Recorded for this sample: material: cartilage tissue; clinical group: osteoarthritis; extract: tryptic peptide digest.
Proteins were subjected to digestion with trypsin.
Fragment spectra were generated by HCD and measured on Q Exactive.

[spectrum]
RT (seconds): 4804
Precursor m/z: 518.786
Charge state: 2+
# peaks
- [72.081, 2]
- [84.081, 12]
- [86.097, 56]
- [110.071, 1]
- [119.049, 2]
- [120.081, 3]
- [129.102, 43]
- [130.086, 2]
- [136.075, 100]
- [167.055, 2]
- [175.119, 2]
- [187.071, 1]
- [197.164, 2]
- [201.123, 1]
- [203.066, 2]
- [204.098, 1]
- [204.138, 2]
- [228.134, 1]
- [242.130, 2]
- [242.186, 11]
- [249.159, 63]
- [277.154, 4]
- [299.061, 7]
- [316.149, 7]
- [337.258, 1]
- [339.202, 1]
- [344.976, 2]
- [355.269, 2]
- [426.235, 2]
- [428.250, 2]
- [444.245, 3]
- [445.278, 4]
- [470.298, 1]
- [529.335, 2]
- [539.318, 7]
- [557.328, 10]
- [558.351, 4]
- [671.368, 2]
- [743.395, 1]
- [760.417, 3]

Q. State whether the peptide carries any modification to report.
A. No.

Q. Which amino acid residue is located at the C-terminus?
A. Alanine, i.e. A.

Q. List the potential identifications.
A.
#1 YISDLKLNA, probability 98%

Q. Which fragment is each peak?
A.
  84.08 immonium K-NH3
  86.10 immonium L/I
  136.08 immonium Y
  187.07 y2-NH3+
  201.12 IS internal
  203.07 SD internal
  204.10 y2+
  228.13 LN internal
  242.19 LK internal
  249.16 a2+
  277.15 b2+
  316.15 ISD internal
  355.27 LKL internal
  428.25 y4-NH3+
  444.25 SDLK internal
  445.28 y4+
  470.30 DLKL internal
  558.35 y5+
  743.40 y7-NH3+
  760.42 y7+

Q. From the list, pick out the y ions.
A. y2, y4, y5 and y7.

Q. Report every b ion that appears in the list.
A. b2.

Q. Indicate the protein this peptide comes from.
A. C-C motif chemokine 18 (CCL18, P55774), residues 81 to 89.